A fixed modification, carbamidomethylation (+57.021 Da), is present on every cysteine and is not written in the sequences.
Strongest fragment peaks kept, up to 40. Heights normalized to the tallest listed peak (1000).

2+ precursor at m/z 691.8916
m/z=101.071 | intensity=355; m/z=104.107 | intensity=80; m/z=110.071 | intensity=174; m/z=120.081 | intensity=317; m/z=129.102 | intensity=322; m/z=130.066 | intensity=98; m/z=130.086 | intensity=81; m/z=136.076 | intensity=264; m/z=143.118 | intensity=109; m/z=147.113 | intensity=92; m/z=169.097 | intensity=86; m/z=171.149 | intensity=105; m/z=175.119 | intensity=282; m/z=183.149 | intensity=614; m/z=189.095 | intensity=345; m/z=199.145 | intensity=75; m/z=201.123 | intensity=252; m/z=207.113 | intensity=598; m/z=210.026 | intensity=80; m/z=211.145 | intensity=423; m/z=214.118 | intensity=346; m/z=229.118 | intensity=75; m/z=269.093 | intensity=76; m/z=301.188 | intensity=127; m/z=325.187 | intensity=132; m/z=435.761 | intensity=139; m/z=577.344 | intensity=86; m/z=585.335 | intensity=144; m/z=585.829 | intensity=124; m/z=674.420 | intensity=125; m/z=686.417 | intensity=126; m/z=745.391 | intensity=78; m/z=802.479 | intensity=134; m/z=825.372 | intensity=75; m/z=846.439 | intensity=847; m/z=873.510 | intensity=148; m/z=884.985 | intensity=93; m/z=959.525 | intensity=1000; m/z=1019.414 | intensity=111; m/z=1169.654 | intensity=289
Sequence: VNPIITNNLAGTR
Conf.: strong, 90%
Close rivals: none
Formula: C59H103N19O19
Precursor mass error: +0.6 ppm
Matched intensity: 35%
Bonds covered: 5 of 12
Neutral mass: 1381.769 Da
Stretches of unproven order: V1-N2, P3-I4, N7-T12
What each peak is:
- y1+, 175.119
- b2+, 214.118
- int. NPI, 325.187
- y11++, 585.335
- y7+, 745.391
- y8+, 846.439
- y9+, 959.525
- y11+, 1169.654

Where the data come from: The sample under study is from Arabidopsis thaliana. Proteins were cut into peptides with trypsin. Recorded on Q Exactive. Fragment m/z values are singly charged equivalents where a charge could be assigned, and as recorded otherwise.